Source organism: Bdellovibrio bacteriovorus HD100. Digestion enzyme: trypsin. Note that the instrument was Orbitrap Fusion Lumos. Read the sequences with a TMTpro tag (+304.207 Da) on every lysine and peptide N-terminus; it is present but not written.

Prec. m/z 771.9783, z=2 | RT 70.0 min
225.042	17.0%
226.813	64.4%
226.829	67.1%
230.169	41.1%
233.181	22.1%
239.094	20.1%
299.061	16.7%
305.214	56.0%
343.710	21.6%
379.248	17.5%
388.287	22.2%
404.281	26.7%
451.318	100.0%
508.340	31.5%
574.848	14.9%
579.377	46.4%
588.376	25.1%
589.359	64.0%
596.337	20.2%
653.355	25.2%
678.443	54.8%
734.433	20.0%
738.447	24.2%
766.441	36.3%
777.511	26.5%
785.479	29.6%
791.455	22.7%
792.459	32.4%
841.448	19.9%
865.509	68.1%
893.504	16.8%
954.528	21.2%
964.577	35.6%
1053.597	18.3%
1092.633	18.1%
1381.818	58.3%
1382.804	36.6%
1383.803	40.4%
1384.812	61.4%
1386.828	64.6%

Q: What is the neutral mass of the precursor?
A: From (m/z − 1.00728) × 2 we get 1541.942 Da.

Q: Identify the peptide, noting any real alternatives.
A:
* GFSGLVVQK (99%)

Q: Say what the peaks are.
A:
| m/z | ion |
|---|---|
| 451.32 | y1 |
| 865.51 | b6 |
| 305.21 | intact tag |
| 678.44 | y3 |
| 579.38 | y2 |
| 766.44 | b5 |
| 964.58 | b7 |
| 777.51 | y4 |
| 653.36 | b4 |
| 738.45 | a5 |
| 596.34 | b3 |
| 1092.63 | b8 |

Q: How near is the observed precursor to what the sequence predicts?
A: Since the calculated m/z is 771.9786, the error works out to -0.4 ppm.

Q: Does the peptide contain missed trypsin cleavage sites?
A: There are none.

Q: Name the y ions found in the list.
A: y1, y2, y3 and y4.